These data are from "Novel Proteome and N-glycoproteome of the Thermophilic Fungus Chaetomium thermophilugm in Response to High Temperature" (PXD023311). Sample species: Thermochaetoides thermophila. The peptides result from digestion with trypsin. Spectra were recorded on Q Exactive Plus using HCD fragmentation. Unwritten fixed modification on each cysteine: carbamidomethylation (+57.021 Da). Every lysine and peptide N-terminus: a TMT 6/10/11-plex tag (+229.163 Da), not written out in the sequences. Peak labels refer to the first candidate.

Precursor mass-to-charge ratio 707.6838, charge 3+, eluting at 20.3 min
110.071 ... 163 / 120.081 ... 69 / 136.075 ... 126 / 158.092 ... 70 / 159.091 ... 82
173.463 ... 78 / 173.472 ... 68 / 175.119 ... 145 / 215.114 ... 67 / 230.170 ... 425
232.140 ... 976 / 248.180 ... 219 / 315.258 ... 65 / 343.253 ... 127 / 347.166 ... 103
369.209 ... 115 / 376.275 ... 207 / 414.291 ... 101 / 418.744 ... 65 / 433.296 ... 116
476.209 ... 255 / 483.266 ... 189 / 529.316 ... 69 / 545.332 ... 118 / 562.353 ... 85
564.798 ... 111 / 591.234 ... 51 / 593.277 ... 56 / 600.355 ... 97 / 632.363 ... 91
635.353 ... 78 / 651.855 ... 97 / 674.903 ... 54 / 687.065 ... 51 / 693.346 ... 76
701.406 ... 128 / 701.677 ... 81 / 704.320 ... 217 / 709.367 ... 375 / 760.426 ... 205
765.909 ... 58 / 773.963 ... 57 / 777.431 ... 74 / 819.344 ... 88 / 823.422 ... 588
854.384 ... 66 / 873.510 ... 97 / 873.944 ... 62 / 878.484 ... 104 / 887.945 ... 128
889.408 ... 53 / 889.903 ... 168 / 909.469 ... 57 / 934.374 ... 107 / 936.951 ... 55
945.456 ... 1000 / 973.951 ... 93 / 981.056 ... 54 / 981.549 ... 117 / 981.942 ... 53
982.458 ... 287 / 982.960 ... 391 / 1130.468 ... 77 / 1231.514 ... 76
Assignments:
| m/z | ion |
|---|---|
| 175.119 | y1 |
| 232.140 | y2 |
| 347.166 | y3 |
| 476.209 | y4 |
| 591.234 | y5 |
| 704.320 | y6 |
| 819.344 | y7 |
| 934.374 | y8 |
| 854.384 | y15++ |
| 889.903 | y16++ |
| 343.253 | b1 |
| 414.291 | b2 |
| 545.332 | b3 |
| 632.363 | b4 |
| 760.426 | b5 |
| 873.510 | b6 |
| 651.855 | b10++ |
| 709.367 | b11++ |
| 765.909 | b12++ |
| 823.422 | b13++ |
| 887.945 | b14++ |
| 945.456 | b15++ |
| 158.092 | y1-NH3 |
| 215.114 | y2-NH3 |
| 1130.468 | y10-NH3 |
| 1231.514 | y11-NH3 |
| 936.951 | b15-NH3++ |
| 315.258 | a1 |
| 701.677 | precursor-H2O+++ |
| 230.170 | tag ion |
Hits:
* LAMSQLTGRDDIDEDGR: 99%
Formula: C83[13C]4H146N25[15N]O33S; Calculated mass: 2120.0371 Da; Error: -3.5 ppm; Measured neutral mass: 2120.030 Da; Stretches of unproven order: T7-R9